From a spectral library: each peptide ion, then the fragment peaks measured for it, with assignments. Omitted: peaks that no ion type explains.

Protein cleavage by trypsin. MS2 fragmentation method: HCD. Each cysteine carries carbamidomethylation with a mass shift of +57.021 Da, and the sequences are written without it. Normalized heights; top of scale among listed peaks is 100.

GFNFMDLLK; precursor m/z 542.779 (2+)
120.0805;98 "Imm-F"
129.1027;12 "y1-H2O"
130.0862;12 "y1-NH3"
147.1127;16 "y1"
177.1019;100 "a2"
205.0971;18 "b2"
260.1959;11 "y2"
394.1407;10 "internal FMD"
488.3060;12 "y4"
508.1843;8 "internal NFMD"
619.3474;18 "y5"
766.4189;18 "y6"
880.4619;15 "y7"
Certainty: 99%

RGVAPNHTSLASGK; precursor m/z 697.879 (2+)
147.1132;22 "y1"
204.1345;35 "y2"
291.1660;57 "y3"
362.2043;46 "y4"
366.6971;28 "b7^2"
384.2357;34 "b4"
417.2231;41 "b8^2"
451.7335;100 "b9-H2O^2"
460.7393;58 "b9^2"
475.2897;19 "y5"
508.2773;58 "b10-H2O^2"
517.2786;22 "b10^2"
552.8022;54 "b11^2"
562.3202;32 "y6"
587.3103;20 "b12-H2O^2"
595.3365;37 "b6"
596.3176;21 "b12^2"
663.3699;24 "y7"
688.8748;60 "precursor-H2O^2"
689.3689;65 "precursor-NH3^2"
704.3968;16 "a7"
732.3897;35 "b7"
833.4425;15 "b8"
1005.5571;29 "a10"
1011.5295;17 "y10"
1033.5514;15 "b10"
1034.5455;17 "b10 iso1"
1076.5916;17 "a11"
1104.5929;30 "b11"
Certainty: 99%

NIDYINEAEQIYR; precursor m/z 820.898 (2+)
200.1390;100 "a2"
228.1345;56 "b2"
343.1612;51 "b3"
579.3182;29 "y4"
779.3982;20 "y6"
1022.4842;55 "y8"
1135.5731;36 "y9"
1298.6365;38 "y10"
1413.6536;40 "y11"
Certainty: 99%